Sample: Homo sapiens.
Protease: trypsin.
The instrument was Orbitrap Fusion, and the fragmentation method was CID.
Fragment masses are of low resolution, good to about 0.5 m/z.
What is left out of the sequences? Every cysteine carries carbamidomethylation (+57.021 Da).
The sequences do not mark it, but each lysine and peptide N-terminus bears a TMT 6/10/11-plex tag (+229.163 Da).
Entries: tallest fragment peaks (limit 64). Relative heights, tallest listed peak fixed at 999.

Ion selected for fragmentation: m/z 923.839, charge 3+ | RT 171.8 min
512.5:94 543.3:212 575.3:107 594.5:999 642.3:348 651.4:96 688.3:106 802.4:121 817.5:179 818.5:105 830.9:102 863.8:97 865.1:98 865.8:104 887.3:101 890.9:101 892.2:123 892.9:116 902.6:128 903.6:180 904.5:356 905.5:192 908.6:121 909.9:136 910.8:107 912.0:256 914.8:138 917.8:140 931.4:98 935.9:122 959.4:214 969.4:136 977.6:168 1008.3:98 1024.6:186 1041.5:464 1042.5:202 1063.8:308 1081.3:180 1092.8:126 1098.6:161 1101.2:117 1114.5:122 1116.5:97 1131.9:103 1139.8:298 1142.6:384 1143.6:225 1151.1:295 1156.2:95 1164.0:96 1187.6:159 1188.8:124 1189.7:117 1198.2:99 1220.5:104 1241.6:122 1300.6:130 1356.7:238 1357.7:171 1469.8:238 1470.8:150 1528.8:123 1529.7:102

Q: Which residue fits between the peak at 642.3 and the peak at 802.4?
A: The separation is 160.1, consistent with cysteine (C) with carbamidomethylation at residue mass 160.0.

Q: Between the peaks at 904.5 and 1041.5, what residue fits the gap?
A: The spacing comes out at 137.0. That corresponds to histidine (H), residue mass 137.1.

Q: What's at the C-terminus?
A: Residue: arginine (R).

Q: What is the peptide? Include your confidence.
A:
  TLVVCEGQALLDVTHSELTVTVR - firm

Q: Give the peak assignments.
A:
* 575.3 = y5
* 688.3 = y6
* 817.5 = y7
* 904.5 = y8
* 1041.5 = y9
* 1142.6 = y10
* 1241.6 = y11
* 1356.7 = y12
* 1469.8 = y13
* 1114.5 = y20^2
* 543.3 = b3
* 642.3 = b4
* 802.4 = b5
* 1116.5 = b8
* 1187.6 = b9
* 1300.6 = b10
* 1528.8 = b12
* 865.1 = b14^2
* 1198.2 = b20^2
* 1139.8 = b19-H2O^2
* 1098.6 = b8-H2O or b18^2
* 818.5 = y7 isotope
* 905.5 = y8 isotope
* 1042.5 = y9 isotope
* 1143.6 = y10 isotope
* 1188.8 = b9 isotope
* 1357.7 = y12 isotope
* 1470.8 = y13 isotope
* 1529.7 = b12 isotope

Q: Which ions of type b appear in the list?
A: b3, b4, b5, b8, b9, b10, b12, b14 and b20.

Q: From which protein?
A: Laminin subunit alpha-5 (LAMA5, O15230), residues 1342 to 1364.

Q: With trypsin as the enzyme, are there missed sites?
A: None present.

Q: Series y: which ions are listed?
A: y5, y6, y7, y8, y9, y10, y11, y12, y13 and y20.